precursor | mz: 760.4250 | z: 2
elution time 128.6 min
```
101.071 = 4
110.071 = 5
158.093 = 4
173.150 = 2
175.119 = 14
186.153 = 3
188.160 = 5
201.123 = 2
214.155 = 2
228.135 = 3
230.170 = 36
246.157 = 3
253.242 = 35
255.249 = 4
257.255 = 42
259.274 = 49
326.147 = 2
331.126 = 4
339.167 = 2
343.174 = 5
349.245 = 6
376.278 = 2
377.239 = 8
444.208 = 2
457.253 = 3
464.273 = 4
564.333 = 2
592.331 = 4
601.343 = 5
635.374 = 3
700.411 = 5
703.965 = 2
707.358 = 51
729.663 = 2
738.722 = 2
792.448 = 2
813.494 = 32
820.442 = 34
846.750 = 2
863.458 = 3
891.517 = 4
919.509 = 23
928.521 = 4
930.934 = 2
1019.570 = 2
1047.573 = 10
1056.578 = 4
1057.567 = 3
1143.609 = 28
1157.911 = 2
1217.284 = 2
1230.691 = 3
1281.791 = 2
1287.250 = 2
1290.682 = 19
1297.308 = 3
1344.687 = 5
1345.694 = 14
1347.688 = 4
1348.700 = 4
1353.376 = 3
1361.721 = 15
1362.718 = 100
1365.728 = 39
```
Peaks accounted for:
175.119  y1
246.157  y2
601.343  y5
700.411  y6
813.494  y7
928.521  y8
1056.578  y9
1143.609  y10
377.239  b1
464.273  b2
592.331  b3
707.358  b4
820.442  b5
919.509  b6
1047.573  b7
158.093  y1-17
343.174  y3-17
349.245  a1
564.333  a3
792.448  a5
891.517  a6
1019.570  a7
331.126  int(SQD)
444.208  int(SQDL)
101.071  imm Q
230.170  whole tag
Match: (tmt)-FSQDLVQINAR [very strong]
Elemental formula: C64[13C]4H111N18[15N]O20; Calculated mass: 1518.8357 Da; Intensity explained: 43%; Bond coverage: 9 of 10; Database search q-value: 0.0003; Precursor neutral mass: 1518.835 Da; Residues the ladder does not order: I8-N9

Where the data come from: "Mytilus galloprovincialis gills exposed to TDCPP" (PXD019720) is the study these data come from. Organism: Mytilus galloprovincialis. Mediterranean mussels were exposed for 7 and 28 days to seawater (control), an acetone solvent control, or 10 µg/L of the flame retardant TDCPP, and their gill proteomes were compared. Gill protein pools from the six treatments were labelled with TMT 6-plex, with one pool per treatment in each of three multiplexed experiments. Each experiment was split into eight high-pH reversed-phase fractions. Experimental condition: run type: fraction series; material: gills; mixed conditions: control, solvent control (acetone) and TDCPP 10 µg/L at 7 and 28 days; extract: high pH reversed-phase peptide fraction; fraction: fraction 6. Digestion enzyme: trypsin. The mass spectrometer used for acquisition was LTQ Orbitrap Elite.